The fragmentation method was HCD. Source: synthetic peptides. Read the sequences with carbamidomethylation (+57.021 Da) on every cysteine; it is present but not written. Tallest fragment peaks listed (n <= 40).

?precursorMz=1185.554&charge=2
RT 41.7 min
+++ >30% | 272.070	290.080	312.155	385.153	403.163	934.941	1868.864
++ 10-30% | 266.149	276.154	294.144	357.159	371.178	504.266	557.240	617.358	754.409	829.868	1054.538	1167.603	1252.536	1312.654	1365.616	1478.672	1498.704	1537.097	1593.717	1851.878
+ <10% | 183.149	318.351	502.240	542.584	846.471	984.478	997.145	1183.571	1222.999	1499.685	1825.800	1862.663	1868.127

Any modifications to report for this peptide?
No, there is none to report.

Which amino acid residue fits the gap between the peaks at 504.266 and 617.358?
Between the peaks lies a gap of 113.092, matching leucine or isoleucine (L/I), for which the residue mass is 113.084.

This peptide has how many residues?
20 residues.

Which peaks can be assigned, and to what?
m/z 276.154: y2 +EK
m/z 504.266: y4 +LD
m/z 617.358: y5 +I
m/z 754.409: y6 +H
m/z 1054.538: y9 +NSV
m/z 1312.654: y11 +EE
m/z 1498.704: y13 +GE
m/z 829.868: y14++ +C
m/z 1868.864: y16 +PL
m/z 934.941: y16++
m/z 984.478: y17++ +V
m/z 290.080: b2 +EC
m/z 403.163: b3 +L
m/z 502.240: b4 +V
m/z 1851.878: y16-NH3
m/z 272.070: b2-H2O
m/z 385.153: b3-H2O
m/z 371.178: int(PLC)
m/z 557.240: int(PLCGE)

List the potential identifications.
  ECLVPLCGEEENSVHILDEK, probability 99%

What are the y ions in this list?
y2, y4, y5, y6, y9, y11, y13, y14, y16 and y17.

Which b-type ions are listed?
b2, b3 and b4.

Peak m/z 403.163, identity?
The identity of the m/z 403.163 peak is b3: the first 3 residues (ECL), charge 1+.